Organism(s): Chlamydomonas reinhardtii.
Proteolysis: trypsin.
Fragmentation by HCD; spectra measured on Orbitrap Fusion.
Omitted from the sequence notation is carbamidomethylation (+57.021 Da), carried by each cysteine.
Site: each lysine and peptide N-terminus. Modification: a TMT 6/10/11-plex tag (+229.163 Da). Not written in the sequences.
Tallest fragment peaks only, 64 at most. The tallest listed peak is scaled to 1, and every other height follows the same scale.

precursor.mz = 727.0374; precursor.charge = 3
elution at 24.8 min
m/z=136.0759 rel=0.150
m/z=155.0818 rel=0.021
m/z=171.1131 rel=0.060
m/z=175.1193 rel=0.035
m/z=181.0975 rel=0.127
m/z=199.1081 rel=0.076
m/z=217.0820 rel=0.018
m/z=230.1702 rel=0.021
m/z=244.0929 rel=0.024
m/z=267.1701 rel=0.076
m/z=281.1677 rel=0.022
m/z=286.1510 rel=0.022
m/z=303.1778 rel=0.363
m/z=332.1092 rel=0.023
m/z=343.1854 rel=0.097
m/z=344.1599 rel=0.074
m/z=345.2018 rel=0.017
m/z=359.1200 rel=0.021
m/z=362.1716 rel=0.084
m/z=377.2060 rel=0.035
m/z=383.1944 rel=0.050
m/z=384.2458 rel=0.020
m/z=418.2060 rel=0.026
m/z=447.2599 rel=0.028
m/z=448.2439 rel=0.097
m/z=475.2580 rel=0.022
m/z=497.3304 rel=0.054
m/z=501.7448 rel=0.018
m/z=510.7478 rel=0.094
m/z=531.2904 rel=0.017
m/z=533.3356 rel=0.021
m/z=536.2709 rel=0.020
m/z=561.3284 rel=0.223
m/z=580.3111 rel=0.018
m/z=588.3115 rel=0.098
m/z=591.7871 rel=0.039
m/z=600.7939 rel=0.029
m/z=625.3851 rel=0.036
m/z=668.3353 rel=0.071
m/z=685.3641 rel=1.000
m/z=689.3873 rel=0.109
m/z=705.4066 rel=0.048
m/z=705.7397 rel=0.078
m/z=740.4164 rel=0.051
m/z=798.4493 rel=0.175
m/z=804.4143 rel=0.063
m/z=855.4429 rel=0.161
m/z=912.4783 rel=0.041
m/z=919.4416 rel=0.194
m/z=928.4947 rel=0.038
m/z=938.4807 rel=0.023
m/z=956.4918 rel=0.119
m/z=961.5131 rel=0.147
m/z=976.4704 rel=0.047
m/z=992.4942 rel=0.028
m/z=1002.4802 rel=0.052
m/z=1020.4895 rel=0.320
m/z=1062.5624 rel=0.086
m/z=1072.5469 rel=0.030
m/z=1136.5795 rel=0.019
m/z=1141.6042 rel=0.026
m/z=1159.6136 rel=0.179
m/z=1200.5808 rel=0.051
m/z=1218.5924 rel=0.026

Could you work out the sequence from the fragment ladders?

In neutral form, the 3+ precursor at m/z 727.0374 has a mass of 2178.090 Da.

Stepping through the y ions from the C-terminus, beginning from water plus a proton (19.018):
y1 175.1193: +156.1015 = R
y2 303.1778: +128.0585 = Q
y3 418.2060: +115.0282 = D
y4 531.2904: +113.0844 = L/I
y5 588.3115: +57.0211 = G
y6 685.3641: +97.0526 = P
y7 798.4493: +113.0852 = L/I
y8 961.5131: +163.0638 = Y
y9 1062.5624: +101.0493 = T
y10 1159.6136: +97.0512 = P
Beyond the last y ion, up to the whole peptide (MH+): 1019.48 = a stretch of undetermined residues

b series, reading in from the N-terminus, initial value a proton (1.007):
b1 377.2060: +376.1987 = M(+15.99) with the terminal +229.16
b2 448.2439: +71.0379 = A
b3 561.3284: +113.0845 = L/I
b4 689.3873: +128.0589 = Q
b5 804.4143: +115.0270 = D
b6 919.4416: +115.0273 = D
b7 1020.4895: +101.0479 = T
b9 1218.5924: +198.1029 = possibly P + T (order not shown)

Answer: the peptide is M[+15.9949]AIQDDTPTYLPGLDQR, with calculated mass 2178.083 Da. Telling L from I takes more than these masses.

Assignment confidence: very strong
Peak labels: 685.3641: y6, 303.1778: y2, 1020.4895: b7, 561.3284: b3, 919.4416: b6, 1159.6136: y10, 798.4493: y7, 855.4429: b6-CH4SO, 136.0759: Imm-Y, 961.5131: y8, 181.0975: int(TP-H2O), 956.4918: b7-CH4SO, 689.3873: b4, 588.3115: y5, 448.2439: b2, 343.1854: y6++, 1062.5624: y9, 362.1716: int(PTY), 199.1081: int(TP), 344.1599: int(PTY-H2O), 668.3353: y6-NH3, 804.4143: b5, 171.1131: int(GL), 497.3304: b3-CH4SO, 1002.4802: b7-H2O, 740.4164: b5-CH4SO, 1200.5808: b9-H2O, 383.1944: int(PGLD), 625.3851: b4-CH4SO, 377.2060: b1, 175.1193: y1, 992.4942: a7, 1141.6042: y10-H2O, 418.2060: y3, 1218.5924: b9, 244.0929: int(QD), 332.1092: int(DDT), 475.2580: int(PTYL), 286.1510: y2-NH3, 359.1200: int(QDD), 155.0818: int(PG), 533.3356: a3, 230.1702: whole tag, 384.2458: b2-CH4SO, 580.3111: y10++, 217.0820: int(DT), 531.2904: y4